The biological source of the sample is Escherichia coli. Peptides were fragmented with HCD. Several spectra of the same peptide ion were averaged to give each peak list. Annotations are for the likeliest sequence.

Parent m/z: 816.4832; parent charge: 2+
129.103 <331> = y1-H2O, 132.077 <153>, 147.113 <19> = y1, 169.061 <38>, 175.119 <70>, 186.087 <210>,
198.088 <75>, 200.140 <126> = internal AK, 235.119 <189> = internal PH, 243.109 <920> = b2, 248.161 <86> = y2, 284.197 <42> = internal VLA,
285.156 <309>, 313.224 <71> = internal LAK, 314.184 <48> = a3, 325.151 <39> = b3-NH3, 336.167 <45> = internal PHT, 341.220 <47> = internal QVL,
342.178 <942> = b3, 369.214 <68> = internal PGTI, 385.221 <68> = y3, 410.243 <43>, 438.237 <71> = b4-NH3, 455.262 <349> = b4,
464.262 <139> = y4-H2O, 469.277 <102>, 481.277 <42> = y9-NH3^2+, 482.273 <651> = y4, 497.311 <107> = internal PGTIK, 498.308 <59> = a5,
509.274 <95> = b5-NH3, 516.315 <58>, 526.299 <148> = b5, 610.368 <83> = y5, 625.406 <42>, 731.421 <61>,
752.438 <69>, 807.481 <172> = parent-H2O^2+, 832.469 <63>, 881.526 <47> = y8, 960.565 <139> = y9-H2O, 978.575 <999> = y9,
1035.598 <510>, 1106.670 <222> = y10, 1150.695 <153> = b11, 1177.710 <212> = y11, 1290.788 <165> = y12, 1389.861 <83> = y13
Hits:
1. (cam)-GQVLAKPGTIKPHTK (near certain)
PTMs: carbamidomethylation on the N-terminus
Matched intensity: 79%
Order not fixed by the main ion series: G1-Q2, G8-I10